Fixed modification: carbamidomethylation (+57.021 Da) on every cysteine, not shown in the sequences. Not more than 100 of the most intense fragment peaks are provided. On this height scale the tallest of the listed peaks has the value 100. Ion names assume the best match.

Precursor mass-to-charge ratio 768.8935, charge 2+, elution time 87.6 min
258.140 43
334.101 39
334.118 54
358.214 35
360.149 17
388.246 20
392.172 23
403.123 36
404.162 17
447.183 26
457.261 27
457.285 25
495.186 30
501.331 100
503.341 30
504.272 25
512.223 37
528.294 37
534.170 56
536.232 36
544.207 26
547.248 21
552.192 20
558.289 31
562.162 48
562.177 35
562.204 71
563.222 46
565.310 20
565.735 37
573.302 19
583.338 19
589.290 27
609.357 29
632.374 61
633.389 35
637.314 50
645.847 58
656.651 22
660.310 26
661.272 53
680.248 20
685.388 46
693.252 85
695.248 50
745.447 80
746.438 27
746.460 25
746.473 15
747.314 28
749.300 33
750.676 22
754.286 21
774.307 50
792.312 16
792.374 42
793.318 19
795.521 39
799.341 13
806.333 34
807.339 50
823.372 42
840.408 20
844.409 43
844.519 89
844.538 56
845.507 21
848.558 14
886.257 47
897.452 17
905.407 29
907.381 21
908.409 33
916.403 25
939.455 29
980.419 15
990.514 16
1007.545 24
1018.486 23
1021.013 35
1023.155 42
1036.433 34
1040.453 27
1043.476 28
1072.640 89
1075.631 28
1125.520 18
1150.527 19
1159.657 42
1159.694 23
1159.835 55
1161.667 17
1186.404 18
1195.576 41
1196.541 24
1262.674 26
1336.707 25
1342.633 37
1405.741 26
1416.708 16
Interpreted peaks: y3 +IQK (388.25), y4 +L (501.33), y5 +M (632.37), y6 +L (745.45), y7 +V (844.54), y9 +N(+0.98)I (1072.64), y10 +S (1159.66), y11^2 +M (645.85), y12 +D (1405.74), b6 (693.25), b7 +V (792.31), b8 +L (905.41), b9 +M (1036.43), y2-17 (258.14), b5-18 (562.16), b7-18 (774.31)
Candidates:
  MDMSN(+0.98)IVLMLIQK 98%
Modifications: deamidation on N5
Formula: C66H117N15O20S3
Theoretical neutral mass: 1535.7761 Da
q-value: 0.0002
Measured neutral mass: 1535.772 Da
Order not fixed by the main ion series: N5-I6, I11-K13

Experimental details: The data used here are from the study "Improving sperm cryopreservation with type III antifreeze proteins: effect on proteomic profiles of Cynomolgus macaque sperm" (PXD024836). Recorded for this sample: organism: Macaca fascicularis; material: sperm. Proteolysis was carried out with trypsin. Mass spectrometer used: timsTOF Pro.